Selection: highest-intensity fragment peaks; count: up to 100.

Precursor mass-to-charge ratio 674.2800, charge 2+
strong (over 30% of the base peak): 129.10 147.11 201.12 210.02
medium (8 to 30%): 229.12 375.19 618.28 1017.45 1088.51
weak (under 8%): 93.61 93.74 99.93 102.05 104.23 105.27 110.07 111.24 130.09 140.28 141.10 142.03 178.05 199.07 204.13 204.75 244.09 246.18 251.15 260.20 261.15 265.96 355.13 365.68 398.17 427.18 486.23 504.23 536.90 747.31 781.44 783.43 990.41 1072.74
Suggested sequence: DLENEENENNK
Confidence: high, 90%
Molecular formula: C52H82N16O26; Monoisotopic mass: 1346.5586 Da; Share of listed intensity explained: 58%; Bonds covered: 8 of 10; Taxon: Saccharomyces cerevisiae
Ion assignments:
y1: 147.11
y2: 261.15
y3: 375.19
y4: 504.23
y5: 618.28
y6: 747.31
y8: 990.41
b2: 229.12
y1-H2O: 129.10
y1-NH3: 130.09
y4-H2O: 486.23
a2: 201.12
internal-EN: 244.09
imm(E): 102.05

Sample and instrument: Source organism: Saccharomyces cerevisiae. Recorded for this sample: strain: S288c (ATCC 204508); material: tryptic digest of whole cells with spiked-in protein digests; spike-in mixture: sample 1. Protease: trypsin. For these measurements the instrument was Q Exactive and fragmentation was done by HCD.